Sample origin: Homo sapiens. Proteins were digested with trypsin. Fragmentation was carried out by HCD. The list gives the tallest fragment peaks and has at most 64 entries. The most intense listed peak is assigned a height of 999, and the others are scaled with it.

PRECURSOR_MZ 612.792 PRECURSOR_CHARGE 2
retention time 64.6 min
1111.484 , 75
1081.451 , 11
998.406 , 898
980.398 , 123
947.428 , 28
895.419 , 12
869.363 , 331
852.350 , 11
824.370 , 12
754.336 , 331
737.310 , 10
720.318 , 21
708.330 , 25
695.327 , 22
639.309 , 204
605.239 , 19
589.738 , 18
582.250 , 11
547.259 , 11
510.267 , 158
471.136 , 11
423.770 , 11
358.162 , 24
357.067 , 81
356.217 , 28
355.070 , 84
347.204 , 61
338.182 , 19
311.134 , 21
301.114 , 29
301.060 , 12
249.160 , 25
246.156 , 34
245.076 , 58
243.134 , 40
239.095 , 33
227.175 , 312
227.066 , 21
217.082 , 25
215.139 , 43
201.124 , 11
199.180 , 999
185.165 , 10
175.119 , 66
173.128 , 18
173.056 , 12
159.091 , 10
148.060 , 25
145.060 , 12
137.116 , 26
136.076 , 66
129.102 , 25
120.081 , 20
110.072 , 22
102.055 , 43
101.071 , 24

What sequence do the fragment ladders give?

The 2+ precursor at m/z 612.792 corresponds to a neutral mass of 1223.569 Da.

y series, C-terminal residue first, counted from water plus a proton (19.018):
y1 175.119: +156.101 = R
y2 246.156: +71.037 = A
y3 347.204: +101.048 = T
y4 510.267: +163.063 = Y
y5 639.309: +129.042 = E
y6 754.336: +115.027 = a mass that would fit D
y7 869.363: +115.027 = D
y8 998.406: +129.043 = E
y9 1111.484: +113.078 = L/I
Between the last y ion and the whole peptide (MH+): 113.09 = L/I

Start at 1.007 (a proton) and follow the b series from the N-terminus:
b2 227.175: +226.168 = a mass that would fit L/I + L/I
b3 356.217: +129.042 = E

These steps get as far as LLED[gap 115.027]EYTAR, leaving the gaps open. L stands for leucine or isoleucine, which have the same mass.

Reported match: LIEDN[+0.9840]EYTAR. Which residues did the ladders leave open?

115.027: N[+0.9840], 115.027 by calculation
Its calculated mass is 1223.567 Da, and the precursor gives 1223.569.

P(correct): 99%
Peak labels:
199.180: a2
998.406: y8
869.363: y7
754.336: y6
227.175: b2
639.309: y5
510.267: y4
980.398: y8-18
1111.484: y9
136.076: Imm-Y
175.119: y1
347.204: y3
245.076: internal ED
215.139: internal IE-28
102.055: Imm-E
243.134: internal IE
246.156: y2
356.217: b3
217.082: internal ED-28
358.162: internal IED
227.066: internal ED-18
737.310: y6-17